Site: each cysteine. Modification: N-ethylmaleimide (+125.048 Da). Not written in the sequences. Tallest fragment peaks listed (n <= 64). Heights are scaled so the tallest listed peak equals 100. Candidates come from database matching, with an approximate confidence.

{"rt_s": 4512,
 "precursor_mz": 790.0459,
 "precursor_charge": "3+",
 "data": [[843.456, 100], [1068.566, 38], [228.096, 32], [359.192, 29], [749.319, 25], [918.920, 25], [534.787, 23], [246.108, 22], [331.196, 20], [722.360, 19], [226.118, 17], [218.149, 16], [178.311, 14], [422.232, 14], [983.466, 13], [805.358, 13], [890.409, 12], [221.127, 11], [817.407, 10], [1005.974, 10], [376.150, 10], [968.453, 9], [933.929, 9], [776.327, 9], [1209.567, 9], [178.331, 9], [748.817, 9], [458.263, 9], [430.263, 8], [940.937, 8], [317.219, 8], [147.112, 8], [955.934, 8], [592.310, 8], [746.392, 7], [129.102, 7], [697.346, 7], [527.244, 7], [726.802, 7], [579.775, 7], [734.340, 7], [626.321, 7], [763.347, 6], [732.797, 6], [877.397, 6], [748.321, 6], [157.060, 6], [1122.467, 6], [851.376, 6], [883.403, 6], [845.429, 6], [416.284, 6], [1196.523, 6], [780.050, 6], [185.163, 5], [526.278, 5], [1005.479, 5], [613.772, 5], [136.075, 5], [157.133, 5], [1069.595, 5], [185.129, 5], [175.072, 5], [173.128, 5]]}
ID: SSAIVSTILPYDPQPSDQVVAK + an iron(III) ion in place of three protons (+52.911 Da) (site open) (probable, 90%)
Assignments: 147.112 y1, 218.149 y2, 317.219 y3, 416.284 y4, 746.392 y7, 843.456 y8, 422.232 y8++, 1068.566 y10, 534.787 y10++, 748.817 y13++, 805.358 y14++, 955.934 y17++, 1005.479 y18++, 175.072 b2, 246.108 b3, 359.192 b4, 458.263 b5, 129.102 y1-H2O, 526.278 y10-NH3++, 157.060 b2-H2O, 228.096 b3-H2O, 331.196 a4, 430.263 a5, 157.133 internal-AI-CO, 185.129 internal-AI, 226.118 internal-PQ, 527.244 internal-PSDQV, 136.075 immonium Y, 1005.974 y18++ 13C

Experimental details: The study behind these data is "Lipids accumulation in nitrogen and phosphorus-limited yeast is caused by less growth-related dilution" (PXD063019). Species listed for the study: Yarrowia lipolytica and Rhodotorula toruloides. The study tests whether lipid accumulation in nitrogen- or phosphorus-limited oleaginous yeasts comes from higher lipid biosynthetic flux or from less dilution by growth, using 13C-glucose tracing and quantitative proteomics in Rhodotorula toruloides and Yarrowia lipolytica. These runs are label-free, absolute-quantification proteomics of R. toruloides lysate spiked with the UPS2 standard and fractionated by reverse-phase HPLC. The digest was prepared with trypsin. Ion dissociation was performed by HCD.